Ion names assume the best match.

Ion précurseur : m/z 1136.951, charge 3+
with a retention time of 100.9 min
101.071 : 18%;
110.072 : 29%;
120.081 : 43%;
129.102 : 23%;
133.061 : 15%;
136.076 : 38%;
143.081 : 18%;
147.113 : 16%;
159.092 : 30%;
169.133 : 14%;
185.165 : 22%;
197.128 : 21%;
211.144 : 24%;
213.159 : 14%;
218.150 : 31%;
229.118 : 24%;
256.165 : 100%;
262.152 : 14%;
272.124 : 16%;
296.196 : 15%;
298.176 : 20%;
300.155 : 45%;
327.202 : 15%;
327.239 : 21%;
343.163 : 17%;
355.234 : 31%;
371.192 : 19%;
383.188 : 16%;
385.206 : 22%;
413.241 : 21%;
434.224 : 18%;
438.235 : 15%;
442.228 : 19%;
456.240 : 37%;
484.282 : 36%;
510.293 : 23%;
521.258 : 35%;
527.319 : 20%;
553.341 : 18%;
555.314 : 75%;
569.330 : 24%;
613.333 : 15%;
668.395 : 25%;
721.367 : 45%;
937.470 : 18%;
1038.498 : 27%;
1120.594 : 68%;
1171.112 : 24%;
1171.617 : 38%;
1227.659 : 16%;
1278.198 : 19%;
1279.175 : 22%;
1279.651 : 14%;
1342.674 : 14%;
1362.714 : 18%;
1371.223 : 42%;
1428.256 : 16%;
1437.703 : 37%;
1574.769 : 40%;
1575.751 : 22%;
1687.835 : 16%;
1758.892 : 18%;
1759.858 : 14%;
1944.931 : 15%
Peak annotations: 101.071 imm. Q | 110.072 imm. H | 129.102 y_1-H2O | 143.081 b_2 | 147.113 y_1 | 169.133 int PV-CO | 185.165 int LV-CO | 197.128 int PV | 213.159 int LV | 218.150 y_2 | 229.118 int VE | 256.165 b_3 | 296.196 int PVV | 298.176 int TPV | 300.155 int VEA | 327.239 a_4 | 355.234 b_4 | 371.192 int EALG | 413.241 int ALVE | 434.224 y_4 | 484.282 b_5 | 521.258 y_5 | 527.319 a_6 | 555.314 b_6 | 668.395 b_7 | 721.367 y_7 | 1038.498 y_10 | 1120.594 y_22^2+ | 1171.112 y_23^2+ | 1171.617 y_23^2+ 13C | 1227.659 y_24^2+ | 1278.198 y_25^2+ | 1279.651 y_12 | 1362.714 y_27-NH3^2+ | 1371.223 y_27^2+ | 1437.703 y_14 | 1574.769 y_15 | 1687.835 y_16 | 1758.892 y_17
Best match: AALVEALGETLTPVVSVAIHGTQITTDSLSTDAK, strong
PTMs: none
Chemical formula: C148H250N38O53
Calculated mass: 3407.8035 Da
Share of listed intensity explained: 68%
Backbone bonds with an ion: 21 of 33
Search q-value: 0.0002
From protein: Transcription initiation factor TFIID subunit 2 (Taf2, Q24325)
Position in protein: 799-832
Organism: Drosophila melanogaster
Measured neutral mass: 3407.831 Da

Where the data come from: Biological source: Drosophila melanogaster. Digestion of the proteins employed trypsin. Acquired on Q Exactive with HCD.